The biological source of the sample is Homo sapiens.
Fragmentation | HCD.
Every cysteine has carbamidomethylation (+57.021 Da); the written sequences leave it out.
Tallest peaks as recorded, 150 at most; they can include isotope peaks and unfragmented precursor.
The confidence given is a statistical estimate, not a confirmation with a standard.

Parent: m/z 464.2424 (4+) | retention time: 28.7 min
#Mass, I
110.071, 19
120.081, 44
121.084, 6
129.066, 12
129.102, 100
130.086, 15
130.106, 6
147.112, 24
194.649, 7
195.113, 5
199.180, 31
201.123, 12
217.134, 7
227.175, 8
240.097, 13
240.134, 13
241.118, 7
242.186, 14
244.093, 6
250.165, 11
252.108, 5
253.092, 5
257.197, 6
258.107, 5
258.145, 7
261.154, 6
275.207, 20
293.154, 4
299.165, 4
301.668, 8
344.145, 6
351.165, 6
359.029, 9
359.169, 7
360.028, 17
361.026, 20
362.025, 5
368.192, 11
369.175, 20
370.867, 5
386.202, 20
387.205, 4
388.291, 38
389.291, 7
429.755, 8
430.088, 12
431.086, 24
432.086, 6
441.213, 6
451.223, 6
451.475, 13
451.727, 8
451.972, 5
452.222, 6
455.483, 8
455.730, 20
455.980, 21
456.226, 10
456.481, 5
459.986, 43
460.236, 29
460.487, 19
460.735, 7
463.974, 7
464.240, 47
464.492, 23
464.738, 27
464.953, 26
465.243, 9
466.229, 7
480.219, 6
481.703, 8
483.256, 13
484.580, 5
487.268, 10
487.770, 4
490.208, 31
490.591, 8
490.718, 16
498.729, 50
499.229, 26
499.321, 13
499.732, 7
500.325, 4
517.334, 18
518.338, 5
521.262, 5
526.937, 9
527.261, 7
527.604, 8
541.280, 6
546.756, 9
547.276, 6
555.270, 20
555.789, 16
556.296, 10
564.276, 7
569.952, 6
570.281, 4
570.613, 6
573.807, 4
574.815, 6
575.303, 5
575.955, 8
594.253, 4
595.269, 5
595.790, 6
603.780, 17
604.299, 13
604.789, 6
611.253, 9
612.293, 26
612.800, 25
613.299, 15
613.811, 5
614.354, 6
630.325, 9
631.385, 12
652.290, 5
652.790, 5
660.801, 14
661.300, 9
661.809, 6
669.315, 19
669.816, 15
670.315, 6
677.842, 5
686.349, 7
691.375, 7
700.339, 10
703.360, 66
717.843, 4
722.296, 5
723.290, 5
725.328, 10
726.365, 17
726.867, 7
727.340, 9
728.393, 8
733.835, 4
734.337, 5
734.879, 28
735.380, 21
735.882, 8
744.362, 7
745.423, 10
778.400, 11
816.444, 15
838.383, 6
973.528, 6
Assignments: [(110.071, "immonium H"), (120.081, "immonium F"), (121.084, "immonium F 13C"), (129.102, "y1-H2O"), (130.086, "y1-NH3"), (130.106, "y1-H2O 13C"), (147.112, "y1"), (194.649, "y3(2+)"), (240.097, "internal EQ-H2O"), (240.134, "b2-H2O"), (241.118, "b2-NH3"), (242.186, "internal LK"), (244.093, "internal NE"), (250.165, "y4-H2O(2+)"), (252.108, "internal NH"), (253.092, "internal HD"), (257.197, "y2-H2O"), (258.107, "internal EQ"), (258.145, "b2"), (275.207, "y2"), (359.169, "internal PFN"), (368.192, "b3-H2O"), (369.175, "b3-NH3"), (370.867, "y9(3+)"), (386.202, "b3"), (387.205, "b3 13C"), (388.291, "y3"), (389.291, "y3 13C"), (429.755, "y7(2+)"), (441.213, "b7(2+)"), (459.986, "parent-NH3(4+)"), (460.236, "parent-NH3(4+) 13C"), (460.487, "parent-NH3(4+) 13C2"), (460.735, "parent-NH3(4+) 13C3"), (464.240, "parent(4+)"), (464.492, "parent(4+) 13C"), (464.738, "parent(4+) 13C2"), (466.229, "b4-NH3"), (480.219, "internal NHDI"), (483.256, "b4"), (487.268, "y8(2+)"), (487.770, "y8(2+) 13C"), (498.729, "b8(2+)"), (499.229, "b8(2+) 13C"), (499.321, "y4-H2O"), (499.732, "b8(2+) 13C2"), (500.325, "y4-H2O 13C"), (517.334, "y4"), (518.338, "y4 13C"), (546.756, "b9-NH3(2+)"), (555.270, "b9(2+)"), (569.952, "b14(3+)"), (570.281, "b14(3+) 13C"), (570.613, "b14(3+) 13C2"), (575.955, "y14(3+)"), (603.780, "b10-NH3(2+)"), (604.299, "y10-NH3(2+)"), (611.253, "internal PFNHD"), (612.293, "b10(2+)"), (612.800, "b10(2+) 13C"), (613.299, "b10(2+) 13C2"), (614.354, "y5-NH3"), (630.325, "b5"), (660.801, "b11-NH3(2+)"), (661.300, "b11-NH3(2+) 13C"), (669.315, "b11(2+)"), (669.816, "b11(2+) 13C"), (670.315, "b11(2+) 13C2"), (677.842, "y11-NH3(2+)"), (686.349, "y11(2+)"), (725.328, "b12-NH3(2+)"), (727.340, "b6-NH3"), (728.393, "y6-NH3"), (733.835, "b12(2+)"), (734.337, "b12(2+) 13C"), (734.879, "y12(2+)"), (735.380, "y12(2+) 13C"), (735.882, "y12(2+) 13C2"), (744.362, "b6"), (745.423, "y6"), (973.528, "y8")]
Suggested sequence: KEQPFNHDINNELKK
ID confidence: near certain, 99%
Monoisotopic mass: 1852.9432 Da; Precursor mass error: -1.4 ppm; Protein: Inactive peptidyl-prolyl cis-trans isomerase FKBP6 (FKBP6, O75344); Protein's organism: Homo sapiens; Precursor neutral mass: 1852.940 Da